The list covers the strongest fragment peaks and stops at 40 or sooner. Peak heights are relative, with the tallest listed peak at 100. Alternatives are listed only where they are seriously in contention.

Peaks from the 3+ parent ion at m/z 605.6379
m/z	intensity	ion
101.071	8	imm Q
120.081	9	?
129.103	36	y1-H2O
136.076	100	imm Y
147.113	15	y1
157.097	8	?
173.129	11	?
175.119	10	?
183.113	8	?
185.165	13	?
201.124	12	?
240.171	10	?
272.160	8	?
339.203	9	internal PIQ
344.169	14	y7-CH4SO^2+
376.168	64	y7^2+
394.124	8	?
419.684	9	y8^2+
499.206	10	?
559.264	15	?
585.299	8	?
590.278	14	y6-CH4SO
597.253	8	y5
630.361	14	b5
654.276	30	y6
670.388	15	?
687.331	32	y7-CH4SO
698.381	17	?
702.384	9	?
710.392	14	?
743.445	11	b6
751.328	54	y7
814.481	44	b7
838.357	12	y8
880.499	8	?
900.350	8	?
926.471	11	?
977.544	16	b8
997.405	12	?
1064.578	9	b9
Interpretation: KPIQYLAYSPGSQ(+0.98)M(+15.99)SK, 95%
Modifications: deamidation on Q13 and oxidation on M14
Theoretical neutral mass: 1813.8920 Da
Error: -0.1 ppm
Explained intensity: 69%
Bond coverage: 8 of 15
From protein: Uncharacterized protein LOC116297541 (LOC116297541, A0A6P8I287)
Residues: 222-237
Precursor neutral mass: 1813.892 Da
Order not fixed by the main ion series: K1-Y5, S12-S15

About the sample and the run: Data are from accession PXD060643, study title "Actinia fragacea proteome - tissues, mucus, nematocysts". The biological source of the sample is Actinia fragacea. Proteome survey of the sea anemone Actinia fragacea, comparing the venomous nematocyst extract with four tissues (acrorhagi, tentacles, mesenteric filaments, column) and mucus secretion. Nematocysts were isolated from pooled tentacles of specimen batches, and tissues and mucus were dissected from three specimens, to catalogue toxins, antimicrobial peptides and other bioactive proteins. For digestion, trypsin was used. Tandem mass spectra were obtained on Q Exactive HF by means of HCD fragmentation.